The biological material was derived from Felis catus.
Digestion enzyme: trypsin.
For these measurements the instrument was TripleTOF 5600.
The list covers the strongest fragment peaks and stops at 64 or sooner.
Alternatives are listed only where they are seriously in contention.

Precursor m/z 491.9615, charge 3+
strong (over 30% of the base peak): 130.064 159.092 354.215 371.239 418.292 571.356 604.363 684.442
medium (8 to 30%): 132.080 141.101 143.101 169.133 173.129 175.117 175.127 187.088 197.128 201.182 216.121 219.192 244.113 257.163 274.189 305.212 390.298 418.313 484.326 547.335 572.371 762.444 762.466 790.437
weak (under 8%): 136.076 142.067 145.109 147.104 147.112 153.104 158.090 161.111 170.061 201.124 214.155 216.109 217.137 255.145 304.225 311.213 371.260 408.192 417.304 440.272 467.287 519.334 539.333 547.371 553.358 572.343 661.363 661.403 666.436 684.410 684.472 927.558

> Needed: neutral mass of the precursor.
First m/z − 1.00728, then × 3: 1472.863 Da.

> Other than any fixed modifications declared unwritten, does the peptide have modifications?
Affirmative: an iTRAQ 8-plex tag on the N-terminus.

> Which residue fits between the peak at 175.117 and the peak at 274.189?
The difference is 99.072, which corresponds to valine (V), residue mass 99.068.

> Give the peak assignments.
175.12: y1 | 274.19: y2 | 371.24: y3 | 484.33: y4 | 571.36: y5 | 684.44: y6 | 927.56: y8 | 418.29: b1 | 547.34: b2 | 604.36: b3 | 790.44: b4 | 158.09: y1-NH3 | 257.16: y2-NH3 | 354.22: y3-NH3 | 666.44: y6-H2O | 390.30: a1 | 519.33: a2 | 762.44: a4 | 169.13: internal PV-CO | 173.13: internal LS-CO | 197.13: internal PV | 201.12: internal LS | 159.09: immonium W | 305.21: intact tag

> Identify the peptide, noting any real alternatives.
(+304.21)-LEGWLSLPVR - 0.99

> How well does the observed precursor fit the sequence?
The deviation from the calculated m/z of 491.9625 is -2.1 ppm.

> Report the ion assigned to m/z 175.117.
The peak at m/z 175.117 belongs to y1, i.e. the last residue (R), charge 1+.

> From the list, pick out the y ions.
y1, y2, y3, y4, y5, y6 and y8.

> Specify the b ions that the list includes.
b1, b2, b3 and b4.